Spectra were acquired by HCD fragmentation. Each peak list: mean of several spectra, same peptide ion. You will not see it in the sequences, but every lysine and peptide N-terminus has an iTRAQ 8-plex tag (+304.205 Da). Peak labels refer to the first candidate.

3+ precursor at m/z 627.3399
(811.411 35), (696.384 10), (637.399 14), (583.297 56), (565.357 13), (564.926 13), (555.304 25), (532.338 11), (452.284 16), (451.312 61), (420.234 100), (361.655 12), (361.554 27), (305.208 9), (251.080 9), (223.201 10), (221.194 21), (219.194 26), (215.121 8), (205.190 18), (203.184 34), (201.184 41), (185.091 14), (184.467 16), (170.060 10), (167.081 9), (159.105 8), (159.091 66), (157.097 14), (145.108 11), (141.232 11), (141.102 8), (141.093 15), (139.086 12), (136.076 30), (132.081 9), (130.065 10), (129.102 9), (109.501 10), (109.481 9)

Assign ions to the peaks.
451.31 is y1, 637.40 is y2, 420.23 is b1, 583.30 is b2, 696.38 is b3, 811.41 is b4, 555.30 is a2, 157.10 is int(PS-CO), 167.08 is int(PS-H2O), 185.09 is int(PS), 136.08 is imm. Y, 159.09 is imm. W, 305.21 is cleaved tag

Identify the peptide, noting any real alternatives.
DYIDPSFTWK
Confidence: 0.99
Other contenders: none in contention

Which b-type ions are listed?
b1, b2, b3 and b4.

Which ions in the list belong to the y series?
y1 and y2.

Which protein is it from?
Bifunctional dTDP-4-dehydrorhamnose 3,5-epimerase/dTDP-4-dehydrorhamnose reductase (NRS/ER, Q9LQ04), residues 238 to 247.

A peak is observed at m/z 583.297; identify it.
m/z 583.297: b2, the first 2 residues (DY), charge 1+.